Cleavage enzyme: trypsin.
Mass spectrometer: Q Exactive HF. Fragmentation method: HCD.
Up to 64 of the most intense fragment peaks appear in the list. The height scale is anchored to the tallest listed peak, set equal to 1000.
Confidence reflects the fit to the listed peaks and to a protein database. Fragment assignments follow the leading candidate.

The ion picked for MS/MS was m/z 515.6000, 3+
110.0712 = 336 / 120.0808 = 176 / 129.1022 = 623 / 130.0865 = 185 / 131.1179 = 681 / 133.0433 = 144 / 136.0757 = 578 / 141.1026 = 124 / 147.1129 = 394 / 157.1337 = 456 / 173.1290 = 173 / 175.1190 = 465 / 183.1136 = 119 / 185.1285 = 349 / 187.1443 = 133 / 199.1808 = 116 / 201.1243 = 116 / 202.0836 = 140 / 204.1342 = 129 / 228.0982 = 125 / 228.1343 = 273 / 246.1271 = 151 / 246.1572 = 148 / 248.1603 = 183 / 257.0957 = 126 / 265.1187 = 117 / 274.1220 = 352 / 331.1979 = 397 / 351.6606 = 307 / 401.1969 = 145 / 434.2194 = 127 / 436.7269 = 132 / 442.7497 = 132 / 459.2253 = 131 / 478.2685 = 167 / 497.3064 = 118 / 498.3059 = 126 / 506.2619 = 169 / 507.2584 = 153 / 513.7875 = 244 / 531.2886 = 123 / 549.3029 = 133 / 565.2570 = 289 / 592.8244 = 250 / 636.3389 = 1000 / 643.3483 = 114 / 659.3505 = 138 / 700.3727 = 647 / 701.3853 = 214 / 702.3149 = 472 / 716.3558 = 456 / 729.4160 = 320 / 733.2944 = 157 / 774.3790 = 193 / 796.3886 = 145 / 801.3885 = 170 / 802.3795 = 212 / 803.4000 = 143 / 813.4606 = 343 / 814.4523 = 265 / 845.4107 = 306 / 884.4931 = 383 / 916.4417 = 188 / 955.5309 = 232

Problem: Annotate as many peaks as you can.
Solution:
  175.1190 y1
  643.3483 y5
  700.3727 y6
  813.4606 y7
  884.4931 y8
  442.7497 y8++
  955.5309 y9
  478.2685 y9++
  513.7875 y10++
  549.3029 y11++
  592.8244 y12++
  636.3389 y13++
  716.3558 y14++
  274.1220 b2
  845.4107 b9
  507.2584 b11-NH3++
  246.1271 a2
  133.0433 imm C(cam)

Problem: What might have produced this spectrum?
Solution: LC[Carbamidomethyl]SSAAAALGKPQDR (confidence 99%)
Apparently also in the isolation window: GGIVHMVC[Carbamidomethyl]R, 2+, precursor 514.76. Ions: b3 228.1343, y3 434.2194, y4 565.2570, y5 702.3149, y6 801.3885